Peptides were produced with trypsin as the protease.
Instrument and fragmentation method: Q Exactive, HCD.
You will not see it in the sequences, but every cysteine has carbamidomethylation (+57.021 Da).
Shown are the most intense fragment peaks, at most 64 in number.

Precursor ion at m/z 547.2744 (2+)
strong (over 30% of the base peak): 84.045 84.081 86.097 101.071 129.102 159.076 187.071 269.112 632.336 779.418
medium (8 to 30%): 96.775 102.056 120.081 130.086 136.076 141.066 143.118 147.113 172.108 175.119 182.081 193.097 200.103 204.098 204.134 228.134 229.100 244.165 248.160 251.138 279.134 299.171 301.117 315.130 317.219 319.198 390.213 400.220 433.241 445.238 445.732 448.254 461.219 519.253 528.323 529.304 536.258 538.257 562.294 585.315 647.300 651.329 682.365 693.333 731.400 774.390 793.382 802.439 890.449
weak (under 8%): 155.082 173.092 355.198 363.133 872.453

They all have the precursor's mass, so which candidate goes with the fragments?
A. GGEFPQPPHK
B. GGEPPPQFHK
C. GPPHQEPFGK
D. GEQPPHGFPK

The answer is D, GEQPPHGFPK.

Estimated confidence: near certain, 99%
Ions assigned: 147.113 = y1, 244.165 = y2, 448.254 = y4, 585.315 = y5, 682.365 = y6, 779.418 = y7, 390.213 = y7²⁺, 187.071 = b2, 315.130 = b3, 129.102 = y1-H2O, 130.086 = y1-NH3, 890.449 = y8-NH3, 445.732 = y8-NH3²⁺, 159.076 = a2, 536.258 = PPHGF internal, 84.045 = imm(E-H2O), 84.081 = imm(K-NH3), 101.071 = imm(Q), 102.056 = imm(E), 120.081 = imm(F)